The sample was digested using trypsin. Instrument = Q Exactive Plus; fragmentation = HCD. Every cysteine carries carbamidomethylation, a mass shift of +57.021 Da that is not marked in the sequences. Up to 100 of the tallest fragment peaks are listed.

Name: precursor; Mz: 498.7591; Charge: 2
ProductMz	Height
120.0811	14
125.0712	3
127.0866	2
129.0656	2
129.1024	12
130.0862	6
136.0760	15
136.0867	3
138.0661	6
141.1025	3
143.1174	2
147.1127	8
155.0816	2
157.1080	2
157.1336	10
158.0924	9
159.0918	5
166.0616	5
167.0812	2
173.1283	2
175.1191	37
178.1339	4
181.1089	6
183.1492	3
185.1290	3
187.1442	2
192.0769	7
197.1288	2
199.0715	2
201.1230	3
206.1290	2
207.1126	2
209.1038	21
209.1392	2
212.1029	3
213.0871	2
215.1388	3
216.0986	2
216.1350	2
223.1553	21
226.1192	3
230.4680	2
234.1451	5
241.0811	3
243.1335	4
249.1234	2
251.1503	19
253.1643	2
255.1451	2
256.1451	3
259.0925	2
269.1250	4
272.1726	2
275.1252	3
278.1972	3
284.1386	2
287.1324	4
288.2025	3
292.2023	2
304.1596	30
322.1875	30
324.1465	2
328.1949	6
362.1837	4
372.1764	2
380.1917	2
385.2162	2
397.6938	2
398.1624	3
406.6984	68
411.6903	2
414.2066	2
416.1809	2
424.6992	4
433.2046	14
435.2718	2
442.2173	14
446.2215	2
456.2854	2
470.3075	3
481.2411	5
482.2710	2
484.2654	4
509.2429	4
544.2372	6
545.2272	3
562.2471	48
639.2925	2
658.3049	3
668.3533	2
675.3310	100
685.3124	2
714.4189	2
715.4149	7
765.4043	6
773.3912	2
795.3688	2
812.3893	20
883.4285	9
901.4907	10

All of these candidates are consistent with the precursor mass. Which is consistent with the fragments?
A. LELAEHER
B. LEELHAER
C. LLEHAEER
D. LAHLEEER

Choice D (LAHLEEER).

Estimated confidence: 0.99
Marked peaks: 157.1080 y1-H2O, 157.1336 a2, 158.0924 y1-NH3, 175.1191 y1, 181.1089 internal-AH-CO, 185.1290 b2, 209.1038 internal-AH, 215.1388 internal-LE-CO, 223.1553 internal-HL-CO, 241.0811 internal-EE-H2O, 243.1335 internal-LE, 251.1503 internal-HL, 259.0925 internal-EE, 287.1324 y2-NH3, 304.1596 y2, 322.1875 b3, 362.1837 internal-HLE-H2O, 372.1764 internal-LEE, 380.1917 internal-HLE, 397.6938 y6-H2O^2, 406.6984 y6^2, 416.1809 y3-NH3, 433.2046 y3, 435.2718 b4, 442.2173 y7^2, 544.2372 y4-H2O, 562.2471 y4, 658.3049 y5-NH3, 675.3310 y5, 795.3688 y6-NH3, 812.3893 y6, 883.4285 y7